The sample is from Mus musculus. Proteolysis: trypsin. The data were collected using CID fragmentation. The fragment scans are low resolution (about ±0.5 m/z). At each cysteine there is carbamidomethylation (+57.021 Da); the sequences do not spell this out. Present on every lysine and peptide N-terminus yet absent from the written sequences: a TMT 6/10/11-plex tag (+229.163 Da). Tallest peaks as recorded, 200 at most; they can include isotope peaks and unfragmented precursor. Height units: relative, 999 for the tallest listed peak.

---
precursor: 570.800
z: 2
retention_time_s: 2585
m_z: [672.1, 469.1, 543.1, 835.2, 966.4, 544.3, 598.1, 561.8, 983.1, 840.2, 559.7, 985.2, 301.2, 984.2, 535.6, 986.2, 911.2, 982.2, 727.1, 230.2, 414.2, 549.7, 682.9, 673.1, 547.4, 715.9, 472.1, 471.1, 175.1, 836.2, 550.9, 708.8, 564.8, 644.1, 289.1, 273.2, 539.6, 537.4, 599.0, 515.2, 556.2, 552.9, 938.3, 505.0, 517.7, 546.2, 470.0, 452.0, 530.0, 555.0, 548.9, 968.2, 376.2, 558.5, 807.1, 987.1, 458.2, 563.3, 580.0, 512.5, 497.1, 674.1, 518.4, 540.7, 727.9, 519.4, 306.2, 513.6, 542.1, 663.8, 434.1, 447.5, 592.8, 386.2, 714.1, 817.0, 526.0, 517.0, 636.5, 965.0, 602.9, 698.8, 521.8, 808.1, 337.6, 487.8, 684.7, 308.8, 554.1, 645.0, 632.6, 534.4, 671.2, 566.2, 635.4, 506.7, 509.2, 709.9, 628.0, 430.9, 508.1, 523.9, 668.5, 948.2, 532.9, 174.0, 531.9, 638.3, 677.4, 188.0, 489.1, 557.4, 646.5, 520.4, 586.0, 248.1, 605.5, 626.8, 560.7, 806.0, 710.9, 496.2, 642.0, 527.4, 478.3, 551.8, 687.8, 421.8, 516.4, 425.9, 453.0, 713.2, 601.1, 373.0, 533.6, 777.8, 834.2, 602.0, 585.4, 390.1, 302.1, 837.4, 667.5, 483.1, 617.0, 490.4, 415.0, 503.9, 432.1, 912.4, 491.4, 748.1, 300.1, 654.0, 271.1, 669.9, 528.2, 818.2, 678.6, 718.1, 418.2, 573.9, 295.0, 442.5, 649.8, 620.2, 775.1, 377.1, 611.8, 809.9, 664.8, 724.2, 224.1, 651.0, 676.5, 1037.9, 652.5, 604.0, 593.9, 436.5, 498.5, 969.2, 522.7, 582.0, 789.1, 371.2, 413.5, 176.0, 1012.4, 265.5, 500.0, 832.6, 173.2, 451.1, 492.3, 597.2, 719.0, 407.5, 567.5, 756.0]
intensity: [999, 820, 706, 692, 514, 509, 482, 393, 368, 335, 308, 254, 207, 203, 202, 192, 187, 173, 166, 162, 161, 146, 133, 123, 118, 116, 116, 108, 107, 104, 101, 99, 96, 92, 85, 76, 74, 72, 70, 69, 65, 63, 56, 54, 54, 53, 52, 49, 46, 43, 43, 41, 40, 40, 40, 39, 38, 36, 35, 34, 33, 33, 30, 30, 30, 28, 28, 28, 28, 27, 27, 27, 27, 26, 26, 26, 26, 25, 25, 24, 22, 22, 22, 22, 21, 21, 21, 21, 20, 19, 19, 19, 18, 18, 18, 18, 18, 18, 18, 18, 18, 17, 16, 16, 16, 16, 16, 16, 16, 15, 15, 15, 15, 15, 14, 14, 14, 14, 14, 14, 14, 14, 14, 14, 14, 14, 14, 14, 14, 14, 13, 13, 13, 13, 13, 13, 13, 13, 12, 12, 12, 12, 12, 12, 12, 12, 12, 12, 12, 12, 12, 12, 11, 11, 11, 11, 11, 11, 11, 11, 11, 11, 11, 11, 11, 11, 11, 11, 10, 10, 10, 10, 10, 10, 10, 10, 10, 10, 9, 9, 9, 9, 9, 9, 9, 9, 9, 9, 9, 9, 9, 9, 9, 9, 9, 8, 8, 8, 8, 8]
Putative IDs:
#1 AIEEYMR (99%)
Molecular formula: C47[13C]4H82N11[15N]O15S; Theoretical neutral mass: 1139.5848 Da; Bonds covered: 6 of 6; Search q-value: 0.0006; Source protein: Ras/Rap GTPase-activating protein SynGAP (Syngap1, F6SEU4); Stretches of unproven order: none
Peaks accounted for: 175.1 y1, 301.2 b1, 414.2 b2, 452.0 y3-NH3, 453.0 y3-NH3 M+1, 469.1 y3, 470.0 y3 M+1, 515.2 a3, 543.1 b3, 561.8 prec-H2O^2, 580.0 y4-H2O, 598.1 y4, 599.0 y4 M+1, 672.1 b4, 673.1 b4 M+1, 727.1 y5, 727.9 y5 M+1, 835.2 b5, 836.2 b5 M+1, 840.2 y6, 938.3 a6, 966.4 b6